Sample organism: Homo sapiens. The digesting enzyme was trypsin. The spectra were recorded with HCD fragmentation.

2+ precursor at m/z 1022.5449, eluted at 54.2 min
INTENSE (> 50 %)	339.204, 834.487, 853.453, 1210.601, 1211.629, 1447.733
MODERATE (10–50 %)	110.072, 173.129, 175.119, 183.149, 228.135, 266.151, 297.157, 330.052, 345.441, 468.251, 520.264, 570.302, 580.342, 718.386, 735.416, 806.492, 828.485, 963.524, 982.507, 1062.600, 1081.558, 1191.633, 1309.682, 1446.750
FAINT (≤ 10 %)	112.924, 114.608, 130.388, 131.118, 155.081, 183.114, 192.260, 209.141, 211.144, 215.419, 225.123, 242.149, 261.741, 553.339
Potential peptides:
- NLSLGLHVEVEPSVFFTR (99%)
PTMs: none
Molecular formula: C94H146N24O27
Theoretical neutral mass: 2043.0789 Da
Precursor mass error: -1.8 ppm
Bonds covered: 9 of 17
Taxon: Homo sapiens
Observed mass: 2043.075 Da
Stretches of unproven order: N1-L2, S3-L6, P12-V14, F15-T17
Peak annotations: y1 = 175.119; y4 = 570.302; y7 = 853.453; y8 = 982.507; y9 = 1081.558; y10 = 1210.601; y11 = 1309.682; y12 = 1446.750; b2 = 228.135; b7 = 735.416; b8 = 834.487; b9 = 963.524; b10 = 1062.600; b11 = 1191.633; b3-H2O = 297.157; b5-NH3 = 468.251; b6-H2O = 580.342; b7-NH3 = 718.386; a8 = 806.492; Imm-H = 110.072